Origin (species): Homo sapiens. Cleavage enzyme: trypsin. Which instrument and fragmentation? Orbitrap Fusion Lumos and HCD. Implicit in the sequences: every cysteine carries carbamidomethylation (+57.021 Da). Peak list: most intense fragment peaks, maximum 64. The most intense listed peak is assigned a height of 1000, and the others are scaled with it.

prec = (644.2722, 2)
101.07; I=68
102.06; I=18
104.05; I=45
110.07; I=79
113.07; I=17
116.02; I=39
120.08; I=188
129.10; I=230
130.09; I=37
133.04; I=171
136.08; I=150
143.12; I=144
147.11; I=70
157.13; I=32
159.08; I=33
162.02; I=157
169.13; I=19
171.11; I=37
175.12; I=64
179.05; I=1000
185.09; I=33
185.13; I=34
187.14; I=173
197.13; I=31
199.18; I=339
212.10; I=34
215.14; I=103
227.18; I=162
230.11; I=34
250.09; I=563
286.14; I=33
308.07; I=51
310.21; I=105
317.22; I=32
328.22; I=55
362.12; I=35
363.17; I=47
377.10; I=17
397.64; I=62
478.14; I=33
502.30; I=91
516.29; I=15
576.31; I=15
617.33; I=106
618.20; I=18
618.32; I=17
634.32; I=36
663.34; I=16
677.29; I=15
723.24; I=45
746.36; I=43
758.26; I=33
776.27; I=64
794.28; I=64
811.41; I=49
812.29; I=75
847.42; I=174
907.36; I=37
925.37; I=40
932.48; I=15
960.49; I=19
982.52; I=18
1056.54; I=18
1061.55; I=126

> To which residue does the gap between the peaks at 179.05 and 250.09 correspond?
The gap equals 71.04 and corresponds to alanine (A), which has a residue mass of 71.04.

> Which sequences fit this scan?
CM(+15.99)STSASALLAC
How sure: confident
Lower-ranked matches: nothing close

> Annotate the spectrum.
ion	m/z
y1+	179.05
y2+	250.09
y3+	363.17
y6+	634.32
b2+	308.07
b8+	812.29
b9+	925.37
b3-H2O+	377.10
b4-H2O+	478.14
b7-H2O+	723.24
b8-H2O+	794.28
b9-H2O+	907.36
a1+	133.04
int. ASA-H2O	212.10
int. ASA	230.11
imm. M	104.05

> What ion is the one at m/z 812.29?
m/z 812.29 represents b8+, namely the first 8 residues (CMSTSASA), charge 1+.

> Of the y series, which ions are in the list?
y1, y2, y3 and y6.

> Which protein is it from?
Talin rod domain-containing protein 1 (TLNRD1, Q9H1K6), residues 220 to 231.

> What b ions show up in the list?
b2, b8 and b9.